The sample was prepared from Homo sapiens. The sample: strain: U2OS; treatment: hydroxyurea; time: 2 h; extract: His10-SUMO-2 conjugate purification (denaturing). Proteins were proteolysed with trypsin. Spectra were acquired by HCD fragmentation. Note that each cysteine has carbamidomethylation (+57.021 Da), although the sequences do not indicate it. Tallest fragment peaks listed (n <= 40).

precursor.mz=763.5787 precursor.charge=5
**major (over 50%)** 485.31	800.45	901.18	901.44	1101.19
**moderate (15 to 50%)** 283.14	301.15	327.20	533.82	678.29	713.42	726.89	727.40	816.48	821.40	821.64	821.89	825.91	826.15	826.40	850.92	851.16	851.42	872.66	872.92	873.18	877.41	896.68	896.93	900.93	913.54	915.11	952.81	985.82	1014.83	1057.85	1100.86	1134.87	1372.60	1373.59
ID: VINSVEESVLLYCHSSEGNKDPSSDLHLLLDQSK via the M+1 peak (prob. 85%)
PTMs: only the fixed ones | Elemental formula: C163H262N44O59S | Protein match: E3 SUMO-protein ligase ZNF451 (ZNF451, Q9Y4E5) | Protein positions: 390-423 | Protein's organism: Homo sapiens | Order not shown by the fragments: V1-N3, S4-V5, Y12-D21, P22-D25, L26-H27, L28-K34
What each peak is: 283.14 int. NSV-H2O, 301.15 int. NSV, 327.20 b3, 533.82 y9++, 726.89 y13++, 816.48 y7, 877.41 y23+++, 900.93 b16-NH3++, 901.44 b16-NH3++ isotope, 915.11 y24+++, 952.81 y25+++, 985.82 y26+++, 1014.83 y27+++, 1057.85 y28+++, 1100.86 y29+++, 1101.19 y29+++ isotope